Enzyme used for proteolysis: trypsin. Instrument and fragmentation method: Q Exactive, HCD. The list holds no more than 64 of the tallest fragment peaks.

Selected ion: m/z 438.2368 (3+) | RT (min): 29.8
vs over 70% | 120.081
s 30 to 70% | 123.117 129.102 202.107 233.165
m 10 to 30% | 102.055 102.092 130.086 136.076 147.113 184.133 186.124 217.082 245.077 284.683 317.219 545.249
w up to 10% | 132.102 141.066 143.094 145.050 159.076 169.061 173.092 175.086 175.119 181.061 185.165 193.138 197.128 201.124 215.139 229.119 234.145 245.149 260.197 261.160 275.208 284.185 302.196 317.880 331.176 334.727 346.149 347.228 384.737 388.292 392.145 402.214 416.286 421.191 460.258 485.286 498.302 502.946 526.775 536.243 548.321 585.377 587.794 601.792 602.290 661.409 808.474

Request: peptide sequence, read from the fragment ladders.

The precursor is at m/z 438.2368, its charge is 3+, and its neutral mass is 1311.689 Da.

y ions, from the C-terminus, starting at water plus a proton (19.018):
y1 147.113: +128.095 = K
y2 275.208: +128.095 = K
y3 388.292: +113.084 = L/I
y4 548.321: +160.029 = C(+57.02)
y5 661.409: +113.088 = L/I
y6 808.474: +147.065 = F
Remaining mass between the last y ion and MH+: 504.22 = residues left unassigned

Sequence with mass gaps: <504.22>FLC[Carbamidomethyl]LKK. Leu and Ile weigh the same, so both are written L.

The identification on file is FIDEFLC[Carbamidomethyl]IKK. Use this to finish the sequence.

FIDE accounts for the 504.22 gap (calc. 504.222).
The peptide's calculated mass is 1311.690 Da.

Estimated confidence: almost certain
Matched peaks:
m/z 120.08: imm. F
m/z 129.10: y1-H2O
m/z 233.17: a2
m/z 147.11: y1
m/z 130.09: y1-NH3
m/z 102.06: imm. E
m/z 548.32: y4
m/z 275.21: y2
m/z 808.47: y6
m/z 661.41: y5
m/z 421.19: int. FLC[Carbamidomethyl]
m/z 392.15: int. DEF
m/z 526.78: y8++
m/z 388.29: y3
m/z 261.16: b2
m/z 460.26: y7-H2O++
m/z 402.21: int. C[Carbamidomethyl]IK